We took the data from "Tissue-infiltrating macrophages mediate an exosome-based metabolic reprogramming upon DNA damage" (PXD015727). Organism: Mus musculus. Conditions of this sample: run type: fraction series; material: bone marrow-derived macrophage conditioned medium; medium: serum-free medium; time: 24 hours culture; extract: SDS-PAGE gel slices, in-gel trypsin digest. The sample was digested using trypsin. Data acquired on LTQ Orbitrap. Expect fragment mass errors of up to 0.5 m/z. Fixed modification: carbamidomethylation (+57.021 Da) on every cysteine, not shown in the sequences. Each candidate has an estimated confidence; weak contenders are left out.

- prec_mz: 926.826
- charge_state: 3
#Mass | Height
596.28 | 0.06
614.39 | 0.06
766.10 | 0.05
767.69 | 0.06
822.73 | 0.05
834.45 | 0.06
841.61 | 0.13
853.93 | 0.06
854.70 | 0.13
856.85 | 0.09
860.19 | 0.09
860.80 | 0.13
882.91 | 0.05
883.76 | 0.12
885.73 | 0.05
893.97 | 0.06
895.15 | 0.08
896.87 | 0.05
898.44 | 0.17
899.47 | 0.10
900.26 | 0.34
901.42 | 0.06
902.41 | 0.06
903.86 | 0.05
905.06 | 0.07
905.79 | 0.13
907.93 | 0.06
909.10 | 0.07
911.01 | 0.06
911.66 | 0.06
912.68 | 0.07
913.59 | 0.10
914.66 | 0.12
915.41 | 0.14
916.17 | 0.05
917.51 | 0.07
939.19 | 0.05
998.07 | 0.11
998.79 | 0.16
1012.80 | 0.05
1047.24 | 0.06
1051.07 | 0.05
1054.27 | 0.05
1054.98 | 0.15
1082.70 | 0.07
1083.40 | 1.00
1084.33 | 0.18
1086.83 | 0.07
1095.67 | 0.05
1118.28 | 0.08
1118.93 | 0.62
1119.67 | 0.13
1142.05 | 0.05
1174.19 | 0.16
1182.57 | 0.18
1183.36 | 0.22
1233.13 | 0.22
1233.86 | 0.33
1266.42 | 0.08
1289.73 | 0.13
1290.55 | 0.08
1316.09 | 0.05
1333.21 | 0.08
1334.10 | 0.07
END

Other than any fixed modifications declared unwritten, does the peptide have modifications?
Yes. Modification(s): oxidation on M24.

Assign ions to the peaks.
- y14^2, 841.61
- y15^2, 898.44
- y17^2, 998.07
- y18^2, 1054.98
- y19^2, 1083.40
- y20^2, 1118.93
- y21^2, 1182.57
- y22^2, 1233.13
- y23^2, 1289.73
- y23^3, 860.19
- y24^2, 1333.21
- b6, 614.39
- b9, 913.59

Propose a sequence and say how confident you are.
ISLTQAGLEALFESNLLDDLKNVM(ox)K
Est. probability: 0.99

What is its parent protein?
26S proteasome non-ATPase regulatory subunit 5 (Psmd5, Q8BJY1), residues 152 to 176.

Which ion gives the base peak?
Peak at m/z 1083.40, assigned y19^2: the last 19 residues (GLEALFESNLLDDLKNVMK), charge 2+.

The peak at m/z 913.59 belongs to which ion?
m/z 913.59 = b9; the first 9 residues (ISLTQAGLE), charge 1+.